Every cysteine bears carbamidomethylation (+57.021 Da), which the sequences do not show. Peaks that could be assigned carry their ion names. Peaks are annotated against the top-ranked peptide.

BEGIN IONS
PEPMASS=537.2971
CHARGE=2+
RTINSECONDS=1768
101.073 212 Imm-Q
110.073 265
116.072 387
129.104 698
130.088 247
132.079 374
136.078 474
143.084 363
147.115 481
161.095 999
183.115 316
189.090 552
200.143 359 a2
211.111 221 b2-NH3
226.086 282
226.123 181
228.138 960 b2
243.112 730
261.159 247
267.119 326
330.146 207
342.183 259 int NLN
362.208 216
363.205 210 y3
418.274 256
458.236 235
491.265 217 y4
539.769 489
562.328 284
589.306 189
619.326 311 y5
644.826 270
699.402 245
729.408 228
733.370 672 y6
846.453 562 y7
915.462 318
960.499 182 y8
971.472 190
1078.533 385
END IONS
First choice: LNLNQQTSR, secure
Modifications: none
Elemental formula: C43H76N16O16
Calculated monoisotopic mass: 1072.5625 Da
Error: +15.9 ppm
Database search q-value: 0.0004
Organism: Carnobacterium divergens
Observed mass: 1072.580 Da
Probable second peptide in the scan: TSNQVYTDHSLTNK (3+), giving y1 147.115, b2 189.090, y2 261.159, y3 362.208, y5 562.328, y8 915.462, y9 1078.533

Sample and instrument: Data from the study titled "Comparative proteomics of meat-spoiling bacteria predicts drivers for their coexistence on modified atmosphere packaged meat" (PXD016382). Conditions of this sample: material: bacterial cells; medium: meat simulation medium; time: exponential growth phase. Digested with trypsin. MS/MS on Q Exactive HF-X, fragmentation by HCD.